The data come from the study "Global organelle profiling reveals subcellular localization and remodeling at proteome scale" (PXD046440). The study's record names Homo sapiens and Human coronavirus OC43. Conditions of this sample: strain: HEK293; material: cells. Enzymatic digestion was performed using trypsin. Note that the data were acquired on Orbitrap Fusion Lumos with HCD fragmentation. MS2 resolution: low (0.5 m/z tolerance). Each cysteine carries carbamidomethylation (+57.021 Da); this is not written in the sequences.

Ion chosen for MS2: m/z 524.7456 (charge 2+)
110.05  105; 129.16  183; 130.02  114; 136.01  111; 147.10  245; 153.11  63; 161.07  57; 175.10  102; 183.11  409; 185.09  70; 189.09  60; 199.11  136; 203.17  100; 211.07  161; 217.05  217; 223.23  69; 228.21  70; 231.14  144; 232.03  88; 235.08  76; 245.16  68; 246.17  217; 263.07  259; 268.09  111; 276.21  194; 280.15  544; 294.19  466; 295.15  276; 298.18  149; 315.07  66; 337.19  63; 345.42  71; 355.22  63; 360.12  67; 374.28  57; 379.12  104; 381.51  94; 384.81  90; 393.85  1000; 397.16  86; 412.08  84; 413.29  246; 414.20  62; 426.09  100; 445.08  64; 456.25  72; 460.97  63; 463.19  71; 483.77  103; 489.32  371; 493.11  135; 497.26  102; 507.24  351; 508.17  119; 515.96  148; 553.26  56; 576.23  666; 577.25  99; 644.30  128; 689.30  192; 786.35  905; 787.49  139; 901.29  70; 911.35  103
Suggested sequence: M[Oxidation]DPIYHTR
Confidence in the match: almost certain, 99%
Mods: oxidation on M1 | Chemical formula: C45H69N13O14S | Theoretical neutral mass: 1047.4808 Da | Share of listed intensity explained: 41% | Taxon: Homo sapiens | Measured neutral mass: 1047.477 Da
What each peak is:
175.10 y1
276.21 y2
413.29 y3
576.23 y4
689.30 y5
786.35 y6
393.85 y6^2+
901.29 y7
263.07 b2
360.12 b3
245.16 b2-H2O
235.08 a2
515.96 p-H2O^2+
110.05 immonium H
136.01 immonium Y
414.20 y3 M+1
577.25 y4 M+1
787.49 y6 M+1